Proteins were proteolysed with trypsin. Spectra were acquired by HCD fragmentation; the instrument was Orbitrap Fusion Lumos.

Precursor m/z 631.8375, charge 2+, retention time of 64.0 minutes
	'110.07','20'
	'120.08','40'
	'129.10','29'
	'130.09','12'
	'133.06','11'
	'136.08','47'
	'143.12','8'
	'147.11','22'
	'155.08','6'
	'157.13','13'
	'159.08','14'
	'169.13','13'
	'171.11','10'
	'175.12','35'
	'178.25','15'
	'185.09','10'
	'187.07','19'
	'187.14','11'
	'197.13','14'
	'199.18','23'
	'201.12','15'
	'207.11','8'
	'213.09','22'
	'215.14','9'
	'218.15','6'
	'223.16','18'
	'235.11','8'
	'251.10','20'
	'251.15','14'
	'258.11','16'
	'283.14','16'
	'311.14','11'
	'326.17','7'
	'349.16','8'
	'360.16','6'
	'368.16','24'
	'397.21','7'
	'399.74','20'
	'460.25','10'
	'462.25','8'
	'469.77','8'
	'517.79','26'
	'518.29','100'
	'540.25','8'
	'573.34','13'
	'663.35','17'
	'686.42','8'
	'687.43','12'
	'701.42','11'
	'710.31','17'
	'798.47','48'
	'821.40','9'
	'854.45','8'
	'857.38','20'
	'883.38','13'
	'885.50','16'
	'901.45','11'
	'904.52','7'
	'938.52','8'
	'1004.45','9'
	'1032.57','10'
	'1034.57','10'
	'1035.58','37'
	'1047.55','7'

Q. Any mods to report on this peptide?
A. No modification to report.

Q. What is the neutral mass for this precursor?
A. (m/z − 1.00728) × 2 = 1261.660 Da.

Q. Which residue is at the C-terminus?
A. Lysine [K].

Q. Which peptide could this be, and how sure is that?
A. ETFSPGEIIAAK (0.99)

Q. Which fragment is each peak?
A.
ion	m/z
imm(F)	120.08
y_1-H2O	129.10
y_1-NH3	130.09
y_1	147.11
y_2-NH3	201.12
b_2-H2O	213.09
y_2	218.15
b_3-H2O	360.16
internal PGEI	397.21
y_8^2	399.74
y_7	701.42
y_8	798.47
y_9	885.50
y_10	1032.57

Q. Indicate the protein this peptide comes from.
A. DUF115 domain-containing protein (Moth_0762, Q2RKF9), residues 464 to 475.